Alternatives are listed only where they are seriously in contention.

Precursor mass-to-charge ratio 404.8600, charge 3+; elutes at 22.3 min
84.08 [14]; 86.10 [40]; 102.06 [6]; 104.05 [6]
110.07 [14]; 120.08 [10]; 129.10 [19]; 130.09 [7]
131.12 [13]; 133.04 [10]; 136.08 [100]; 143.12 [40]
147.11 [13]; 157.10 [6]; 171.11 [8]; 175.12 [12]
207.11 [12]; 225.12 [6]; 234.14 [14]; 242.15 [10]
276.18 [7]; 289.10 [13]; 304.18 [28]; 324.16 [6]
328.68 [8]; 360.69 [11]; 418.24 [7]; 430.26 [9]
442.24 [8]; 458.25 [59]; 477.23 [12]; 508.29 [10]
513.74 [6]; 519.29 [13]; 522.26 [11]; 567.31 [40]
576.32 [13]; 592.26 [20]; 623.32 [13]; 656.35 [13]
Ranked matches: {"RFPGYDNESK": "almost certain"}
PTMs: none
Formula: C53H77N15O18
Calculated mass: 1211.5571 Da
Precursor error: +0.9 ppm
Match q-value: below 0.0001
Protein's organism: Nasonia vitripennis
Measured neutral mass: 1211.558 Da
Residues the ladder does not order: R1-F2, P3-G4, N7-E8
Interpreted peaks:
84.08 [14] imm(K-NH3); 86.10 [40] ?; 102.06 [6] imm(E); 104.05 [6] ?
110.07 [14] ?; 120.08 [10] imm(F); 129.10 [19] y1-H2O; 130.09 [7] y1-NH3
131.12 [13] ?; 133.04 [10] ?; 136.08 [100] imm(Y); 143.12 [40] ?
147.11 [13] y1; 157.10 [6] ?; 171.11 [8] ?; 175.12 [12] ?
207.11 [12] ?; 225.12 [6] ?; 234.14 [14] y2; 242.15 [10] ?
276.18 [7] a2; 289.10 [13] ?; 304.18 [28] b2; 324.16 [6] ?
328.68 [8] ?; 360.69 [11] ?; 418.24 [7] ?; 430.26 [9] a4
442.24 [8] ?; 458.25 [59] b4; 477.23 [12] y4; 508.29 [10] ?
513.74 [6] ?; 519.29 [13] ?; 522.26 [11] ?; 567.31 [40] ?
576.32 [13] ?; 592.26 [20] y5; 623.32 [13] ?; 656.35 [13] ?

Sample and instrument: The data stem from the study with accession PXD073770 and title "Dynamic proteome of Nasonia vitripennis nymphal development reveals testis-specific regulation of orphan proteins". The sample under study is from Nasonia vitripennis. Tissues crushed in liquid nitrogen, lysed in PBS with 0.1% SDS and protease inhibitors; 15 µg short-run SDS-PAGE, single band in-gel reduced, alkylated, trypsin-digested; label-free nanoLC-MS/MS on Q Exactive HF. Protease used: trypsin. Acquisition was done on Q Exactive HF.